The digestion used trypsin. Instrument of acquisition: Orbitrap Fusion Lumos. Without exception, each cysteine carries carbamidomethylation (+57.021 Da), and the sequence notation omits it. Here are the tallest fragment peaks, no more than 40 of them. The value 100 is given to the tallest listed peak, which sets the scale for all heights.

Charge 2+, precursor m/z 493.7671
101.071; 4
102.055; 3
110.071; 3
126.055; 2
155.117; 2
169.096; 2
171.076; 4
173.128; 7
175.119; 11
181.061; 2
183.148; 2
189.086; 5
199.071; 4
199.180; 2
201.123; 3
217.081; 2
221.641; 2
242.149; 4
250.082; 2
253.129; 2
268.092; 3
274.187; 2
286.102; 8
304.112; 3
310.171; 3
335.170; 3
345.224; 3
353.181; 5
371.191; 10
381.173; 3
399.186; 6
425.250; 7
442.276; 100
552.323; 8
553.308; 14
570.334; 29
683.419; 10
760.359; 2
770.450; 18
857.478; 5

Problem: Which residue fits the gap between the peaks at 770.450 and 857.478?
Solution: The gap comes to 87.028. The residue that fits is serine (S), residue mass 87.032.

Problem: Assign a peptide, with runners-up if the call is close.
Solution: ESSLQPAVR
Confidence: 0.99

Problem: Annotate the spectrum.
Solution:
* 442.276 = y4
* 570.334 = y5
* 770.450 = y7
* 553.308 = y5-NH3
* 175.119 = y1
* 683.419 = y6
* 286.102 = b3-H2O
* 173.128 = internal-SL-CO
* 425.250 = y4-NH3
* 399.186 = b4-H2O
* 189.086 = a2
* 857.478 = y8
* 101.071 = imm Q
* 199.071 = b2-H2O
* 242.149 = internal-LQ
* 201.123 = internal-SL
* 102.055 = a1
* 345.224 = y3
* 304.112 = b3
* 169.096 = internal-PA
* 217.081 = b2
* 274.187 = y2
* 221.641 = y4++

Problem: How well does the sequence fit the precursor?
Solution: The mass error is +0.4 ppm, as the calculated m/z is 493.7669.

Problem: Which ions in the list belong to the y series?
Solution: y1, y2, y3, y4, y5, y6, y7 and y8.

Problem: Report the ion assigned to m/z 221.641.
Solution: The peak at m/z 221.641 is y4++: the last 4 residues (PAVR), charge 2+.